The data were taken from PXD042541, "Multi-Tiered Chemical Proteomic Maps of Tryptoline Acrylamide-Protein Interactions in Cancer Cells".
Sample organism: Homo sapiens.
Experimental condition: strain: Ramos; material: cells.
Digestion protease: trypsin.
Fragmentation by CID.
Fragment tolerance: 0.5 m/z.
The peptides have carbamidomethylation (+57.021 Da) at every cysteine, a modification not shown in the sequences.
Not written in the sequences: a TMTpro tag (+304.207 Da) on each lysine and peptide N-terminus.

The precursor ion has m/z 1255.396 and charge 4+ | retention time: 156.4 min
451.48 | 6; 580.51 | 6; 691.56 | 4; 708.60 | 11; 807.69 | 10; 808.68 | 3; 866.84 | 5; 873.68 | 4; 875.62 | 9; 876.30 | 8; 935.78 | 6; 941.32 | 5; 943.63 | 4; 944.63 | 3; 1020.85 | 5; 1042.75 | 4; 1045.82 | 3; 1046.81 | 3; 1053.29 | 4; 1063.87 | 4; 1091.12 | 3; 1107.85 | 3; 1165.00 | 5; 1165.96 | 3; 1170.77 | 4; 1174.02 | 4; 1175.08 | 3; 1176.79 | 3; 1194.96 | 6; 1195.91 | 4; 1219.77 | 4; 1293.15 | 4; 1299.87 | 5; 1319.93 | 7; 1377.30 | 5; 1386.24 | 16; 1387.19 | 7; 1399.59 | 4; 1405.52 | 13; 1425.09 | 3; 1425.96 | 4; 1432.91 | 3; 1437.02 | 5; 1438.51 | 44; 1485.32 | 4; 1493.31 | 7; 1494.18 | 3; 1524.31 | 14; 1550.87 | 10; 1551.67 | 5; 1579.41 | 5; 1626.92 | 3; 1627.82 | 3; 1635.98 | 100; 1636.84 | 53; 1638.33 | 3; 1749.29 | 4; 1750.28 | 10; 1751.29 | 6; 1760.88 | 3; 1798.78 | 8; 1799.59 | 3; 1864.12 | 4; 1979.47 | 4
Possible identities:
* INNNIFSSPEDDMVVAPVTHVSVTLDGIPEVMETQQVQEK, probable, 90%
PTMs: only the fixed ones
Molecular formula: C206[13C]14H355N51[15N]4O73S2
Intensity explained: 24%
Protein match: ETS-related transcription factor Elf-1 (ELF1, P32519)
Precursor neutral mass: 5017.555 Da
Order taken from the database: I1-I5, P9-V21, S22-I28, P29-V31, M32-E33
Annotated peaks: y1 +K 451.48 | y2 +E 580.51 | y3 +Q 708.60 | y4 +V 807.69 | y5 +Q 935.78 | y6 +Q 1063.87 | y7 +T 1165.00 | y9 +ME 1425.09 | y12 +PEV 1750.28 | y12++ 875.62 | b5 873.68 | b6 +F 1020.85 | b7 +S 1107.85 | b8 +S 1194.96 | b21++ 1293.15 | y3-NH3 691.56 | y6-H2O 1045.82 | y6-NH3 1046.81 | b8-H2O 1176.79 | y4 13C 808.68 | y7 13C 1165.96 | b8 13C 1195.91 | y9 13C 1425.96 | y12 13C 1751.29